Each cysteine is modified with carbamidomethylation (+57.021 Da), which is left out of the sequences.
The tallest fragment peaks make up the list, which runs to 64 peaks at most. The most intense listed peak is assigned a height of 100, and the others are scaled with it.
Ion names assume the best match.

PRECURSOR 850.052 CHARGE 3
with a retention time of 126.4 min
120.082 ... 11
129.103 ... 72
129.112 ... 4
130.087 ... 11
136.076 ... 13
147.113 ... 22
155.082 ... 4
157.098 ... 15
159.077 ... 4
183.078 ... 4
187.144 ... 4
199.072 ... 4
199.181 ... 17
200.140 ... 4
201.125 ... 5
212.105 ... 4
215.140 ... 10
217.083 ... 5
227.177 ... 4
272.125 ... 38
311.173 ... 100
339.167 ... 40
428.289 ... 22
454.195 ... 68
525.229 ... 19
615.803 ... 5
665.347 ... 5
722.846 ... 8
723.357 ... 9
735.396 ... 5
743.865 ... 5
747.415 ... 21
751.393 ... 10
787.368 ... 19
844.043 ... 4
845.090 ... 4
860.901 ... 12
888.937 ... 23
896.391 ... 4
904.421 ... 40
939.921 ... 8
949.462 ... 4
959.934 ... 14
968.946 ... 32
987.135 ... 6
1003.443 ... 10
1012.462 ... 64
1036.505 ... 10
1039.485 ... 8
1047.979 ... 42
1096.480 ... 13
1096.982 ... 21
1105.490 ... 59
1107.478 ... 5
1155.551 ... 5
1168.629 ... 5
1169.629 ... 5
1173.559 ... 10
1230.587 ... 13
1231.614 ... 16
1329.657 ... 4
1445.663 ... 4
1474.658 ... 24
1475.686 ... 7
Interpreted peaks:
120.08	imm. F
129.10	y1-H2O
129.11	imm. R
130.09	y1-NH3
147.11	y1
155.08	a2
157.10	internal GV
159.08	internal AS
183.08	b2
199.07	internal SE-H2O
212.11	a3
217.08	internal SE
272.13	internal GVD
311.17	a4
339.17	b4
454.20	b5
525.23	b6
615.80	y11(2+)
722.85	y13(2+)
747.42	y6
787.37	y14(2+)
844.04	p-H2O(3+)
860.90	y15(2+)
904.42	y16(2+)
949.46	y8
959.93	y17-H2O(2+)
968.95	y17(2+)
1003.44	y18-H2O(2+)
1012.46	y18(2+)
1036.51	y9
1047.98	y19(2+)
1096.48	y20-H2O(2+)
1096.98	y20-NH3(2+)
1105.49	y20(2+)
1155.55	y10-H2O
1173.56	y10
1230.59	y11
1329.66	y12
Proposed peptide: [Gln->pyro-Glu]-QAGVDASESFEDVGHSSDAREMLK (prob. 0.99)
Formula: C105H162N30O42S
Calculated monoisotopic mass: 2547.1184 Da
Backbone bonds with an ion: 16 of 23
From protein: Cytochrome b5 type B (CYB5B, O43169)
Residues: 69-92
Protein's organism: Homo sapiens
Observed mass: 2547.134 Da

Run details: Sampled organism(s): Homo sapiens. Experimental condition: method: Q Exactive, LC-MS/MS. Dissociation method: HCD.